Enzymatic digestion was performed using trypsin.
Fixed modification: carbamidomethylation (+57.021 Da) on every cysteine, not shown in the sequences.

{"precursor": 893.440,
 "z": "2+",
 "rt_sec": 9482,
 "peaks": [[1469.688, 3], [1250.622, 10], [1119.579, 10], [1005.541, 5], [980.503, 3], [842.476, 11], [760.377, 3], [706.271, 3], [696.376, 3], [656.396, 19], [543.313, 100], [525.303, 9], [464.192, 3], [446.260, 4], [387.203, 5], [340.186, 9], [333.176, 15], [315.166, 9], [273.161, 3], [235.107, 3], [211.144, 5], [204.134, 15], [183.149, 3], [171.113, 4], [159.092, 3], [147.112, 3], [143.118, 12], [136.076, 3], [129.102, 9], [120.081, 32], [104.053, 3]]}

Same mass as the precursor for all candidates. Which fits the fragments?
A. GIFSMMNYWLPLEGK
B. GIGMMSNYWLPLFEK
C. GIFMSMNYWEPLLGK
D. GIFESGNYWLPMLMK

GIFSMMNYWLPLEGK, option A.

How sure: very strong, 99%
Annotated peaks: 104.053 imm M; 120.081 imm F; 129.102 y1-H2O+; 136.076 imm Y; 143.118 a2+; 147.112 y1+; 159.092 imm W; 171.113 b2+; 183.149 int(LP-CO); 204.134 y2+; 211.144 int(LP); 235.107 int(FS); 315.166 y3-H2O+; 333.176 y3+; 340.186 int(PLE); 387.203 b4-H2O+; 446.260 y4+; 464.192 int(NYW); 525.303 y5-H2O+; 543.313 y5+; 656.396 y6+; 842.476 y7+; 1005.541 y8+; 1119.579 y9+; 1250.622 y10+